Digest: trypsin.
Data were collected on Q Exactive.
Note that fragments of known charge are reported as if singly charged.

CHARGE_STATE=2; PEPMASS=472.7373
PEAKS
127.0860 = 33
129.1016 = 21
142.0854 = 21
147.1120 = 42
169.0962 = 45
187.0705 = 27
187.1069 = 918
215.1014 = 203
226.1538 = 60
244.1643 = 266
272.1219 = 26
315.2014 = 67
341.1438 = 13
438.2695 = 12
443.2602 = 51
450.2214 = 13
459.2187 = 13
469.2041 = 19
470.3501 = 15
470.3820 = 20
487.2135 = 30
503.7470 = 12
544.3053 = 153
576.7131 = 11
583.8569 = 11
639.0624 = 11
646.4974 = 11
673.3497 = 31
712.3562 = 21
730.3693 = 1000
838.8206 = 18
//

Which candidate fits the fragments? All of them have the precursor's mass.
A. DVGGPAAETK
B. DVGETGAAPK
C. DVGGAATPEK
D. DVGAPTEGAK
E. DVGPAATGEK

DVGETGAAPK (B).

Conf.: 99%
Annotated peaks: {"y8": 730.37, "a2": 187.11, "y2": 244.16, "b2": 215.10, "y6": 544.31, "y3": 315.20, "y2-H2O": 226.15, "y5": 443.26, "int. AP": 169.10, "y1": 147.11, "y7": 673.35, "int. GE": 187.07, "b3": 272.12, "y8-H2O": 712.36, "y1-H2O": 129.10}